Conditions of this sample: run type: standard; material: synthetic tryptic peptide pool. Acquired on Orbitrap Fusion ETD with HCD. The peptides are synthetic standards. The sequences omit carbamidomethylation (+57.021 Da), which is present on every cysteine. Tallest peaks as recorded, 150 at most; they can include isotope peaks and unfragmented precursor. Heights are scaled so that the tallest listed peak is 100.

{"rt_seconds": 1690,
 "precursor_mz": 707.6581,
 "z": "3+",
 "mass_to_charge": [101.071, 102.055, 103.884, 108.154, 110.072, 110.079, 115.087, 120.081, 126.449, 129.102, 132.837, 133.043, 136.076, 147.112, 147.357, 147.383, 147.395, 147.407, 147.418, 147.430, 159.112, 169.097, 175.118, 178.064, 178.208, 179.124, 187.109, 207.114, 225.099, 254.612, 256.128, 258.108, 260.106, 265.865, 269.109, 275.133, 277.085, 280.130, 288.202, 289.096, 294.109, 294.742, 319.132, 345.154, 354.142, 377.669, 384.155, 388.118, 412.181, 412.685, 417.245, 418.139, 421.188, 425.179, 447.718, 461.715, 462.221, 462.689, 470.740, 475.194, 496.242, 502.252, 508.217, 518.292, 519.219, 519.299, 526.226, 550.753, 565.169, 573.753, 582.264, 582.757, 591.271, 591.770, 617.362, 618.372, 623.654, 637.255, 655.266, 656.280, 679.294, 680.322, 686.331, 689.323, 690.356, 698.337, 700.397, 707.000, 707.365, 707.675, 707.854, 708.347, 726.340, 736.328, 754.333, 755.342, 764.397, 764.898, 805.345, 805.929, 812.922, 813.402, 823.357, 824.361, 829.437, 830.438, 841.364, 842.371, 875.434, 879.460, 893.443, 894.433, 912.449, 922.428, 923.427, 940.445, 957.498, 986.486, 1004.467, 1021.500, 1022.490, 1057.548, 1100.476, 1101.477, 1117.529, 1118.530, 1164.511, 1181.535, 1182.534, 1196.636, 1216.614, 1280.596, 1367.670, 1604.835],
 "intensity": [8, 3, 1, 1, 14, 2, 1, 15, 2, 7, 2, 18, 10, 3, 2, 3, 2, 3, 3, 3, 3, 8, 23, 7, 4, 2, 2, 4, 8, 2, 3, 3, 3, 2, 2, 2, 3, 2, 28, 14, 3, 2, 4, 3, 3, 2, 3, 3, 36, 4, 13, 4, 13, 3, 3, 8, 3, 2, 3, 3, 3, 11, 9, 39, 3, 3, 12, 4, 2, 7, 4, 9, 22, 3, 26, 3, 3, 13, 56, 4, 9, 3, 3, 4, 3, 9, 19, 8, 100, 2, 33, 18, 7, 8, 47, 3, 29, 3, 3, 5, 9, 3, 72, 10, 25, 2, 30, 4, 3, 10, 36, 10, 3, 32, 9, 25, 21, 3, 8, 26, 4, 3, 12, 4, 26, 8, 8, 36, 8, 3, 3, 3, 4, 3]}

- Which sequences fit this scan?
    HSEATEVSVCQEM[+15.9949]VTELR | 99%

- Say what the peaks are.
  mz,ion
175.12,y1
288.20,y2
417.25,y3
518.29,y4
617.36,y5
764.40,y6
893.44,y7
1021.50,y8
1181.54,y9
591.27,y9^2
1280.60,y10
225.10,b2
354.14,b3
425.18,b4
526.23,b5
655.27,b6
754.33,b7
377.67,b7^2
841.36,b8
421.19,b8^2
940.45,b9
1100.48,b10
679.29,b12^2
700.40,y6-CH4SO
829.44,y7-CH4SO
875.43,y7-H2O
957.50,y8-CH4SO
1004.47,y8-NH3
502.25,y8-H2O^2
1117.53,y9-CH4SO
1164.51,y9-NH3
582.26,y9-H2O^2
582.76,y9-NH3^2
1216.61,y10-CH4SO
508.22,b5-H2O
254.61,b5-H2O^2
637.26,b6-H2O
319.13,b6-H2O^2
736.33,b7-H2O
823.36,b8-H2O
412.18,b8-H2O^2
922.43,b9-H2O
461.72,b9-H2O^2
726.34,a7
912.45,a9
686.33,parent-CH4SO^3
159.11,internal VS-CO
169.10,internal VS-H2O
187.11,internal VS
258.11,internal QE
260.11,internal VC
277.09,internal EM[+15.9949]
289.10,internal CQ
418.14,internal CQE
475.19,internal SVCQ
565.17,internal CQEM[+15.9949]
101.07,immonium Q
102.06,immonium E
110.07,immonium H
133.04,immonium C(cam)
412.69,b8-H2O^2+i
462.22,b9-H2O^2+i
519.30,y4+i
591.77,y9^2+i
618.37,y5+i
656.28,b6+i
755.34,b7+i
824.36,b8-H2O+i
830.44,y7-CH4SO+i
842.37,b8+i
894.43,y7+i
923.43,b9-H2O+i
1022.49,y8+i
1101.48,b10+i
1118.53,y9-CH4SO+i
1182.53,y9+i

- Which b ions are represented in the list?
  b2, b3, b4, b5, b6, b7, b8, b9, b10 and b12.

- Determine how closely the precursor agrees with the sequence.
  Against the calculated m/z of 707.6577, the error is +0.5 ppm.